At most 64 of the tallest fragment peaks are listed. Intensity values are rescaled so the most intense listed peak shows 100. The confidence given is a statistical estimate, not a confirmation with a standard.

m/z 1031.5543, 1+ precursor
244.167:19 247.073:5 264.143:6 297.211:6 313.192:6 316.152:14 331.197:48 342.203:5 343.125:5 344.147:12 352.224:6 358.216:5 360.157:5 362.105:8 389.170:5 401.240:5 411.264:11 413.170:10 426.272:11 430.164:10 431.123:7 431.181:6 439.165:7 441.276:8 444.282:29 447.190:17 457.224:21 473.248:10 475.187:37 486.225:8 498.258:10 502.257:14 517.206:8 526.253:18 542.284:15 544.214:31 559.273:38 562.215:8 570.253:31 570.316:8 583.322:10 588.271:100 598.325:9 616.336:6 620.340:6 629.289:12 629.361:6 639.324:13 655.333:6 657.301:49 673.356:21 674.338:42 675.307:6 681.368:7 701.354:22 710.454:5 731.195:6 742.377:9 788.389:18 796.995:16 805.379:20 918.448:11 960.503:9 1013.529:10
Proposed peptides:
- ILMDDLSPK	confident
Modifications: none | Calculated mass: 1030.5369 Da | Mass error: +9.8 ppm | Order taken from the database: P8-K9
Peak identities:
244.167  y2
247.073  int MD
313.192  y3-H2O
316.152  int DLS
331.197  y3
344.147  int DDL
358.216  b3
360.157  int LMD
362.105  int MDD
426.272  y4-H2O
431.181  int DDLS
444.282  y4
473.248  b4
475.187  int LMDD
542.284  y5-NH3
570.253  b5-H2O
588.271  b5
673.356  a6
674.338  y6
701.354  b6
788.389  b7
805.379  y7
1013.529  precursor-H2O

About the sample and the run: Organism of origin: Homo sapiens. Experimental condition: material: pancreatic islets; clinical group: non-diabetic donor; treatment: none (untreated); extract: HLA class I-bound peptides (W6/32 immunoprecipitation). No protease was added before measurement. Mass spectrometer used: timsTOF SCP.